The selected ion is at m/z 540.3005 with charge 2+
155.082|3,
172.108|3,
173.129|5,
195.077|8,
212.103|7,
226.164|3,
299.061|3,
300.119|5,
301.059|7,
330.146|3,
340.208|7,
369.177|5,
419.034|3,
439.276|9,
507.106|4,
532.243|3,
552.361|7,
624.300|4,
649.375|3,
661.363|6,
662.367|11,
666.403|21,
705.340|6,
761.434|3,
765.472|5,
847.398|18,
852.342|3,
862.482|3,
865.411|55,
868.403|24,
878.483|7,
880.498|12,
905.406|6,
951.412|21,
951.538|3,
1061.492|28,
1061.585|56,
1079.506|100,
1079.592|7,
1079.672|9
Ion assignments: y6 = 666.403, y8 = 880.498, y4 = 439.276, y3 = 340.208, y5 = 552.361, precursor = 1079.592, y7 = 765.472, b6-17 = 624.300, y6-17 = 649.375, y8-18 = 862.482, y2 = 226.164, y9 = 951.538, a2 = 172.108
Best match: QADVNLVNAK(+8)
Match probability: 99%
Could also be: n/a
Modified residues: a heavy SILAC label on K10 | Theoretical neutral mass: 1078.5862 Da | Intensity explained: 17% | Cleavages seen: 8 of 9 | Source protein: D-3-phosphoglycerate dehydrogenase (PHGDH, O43175) | Position in protein: 385-394 | Observed mass: 1078.586 Da

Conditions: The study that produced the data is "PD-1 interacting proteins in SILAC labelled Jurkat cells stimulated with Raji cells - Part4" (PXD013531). The biological source of the sample is Homo sapiens. Sample details: strain: Jurkat T cells with heavy-labelled Raji B cells; material: PD-1-OST affinity-purified complexes from cell lysate; extract: Strep-Tactin affinity purification. The protease here was trypsin. Data were collected on Orbitrap Fusion Lumos. Peaks come from MaxQuant's processed lists, in which most multiply charged fragments are given as 1+.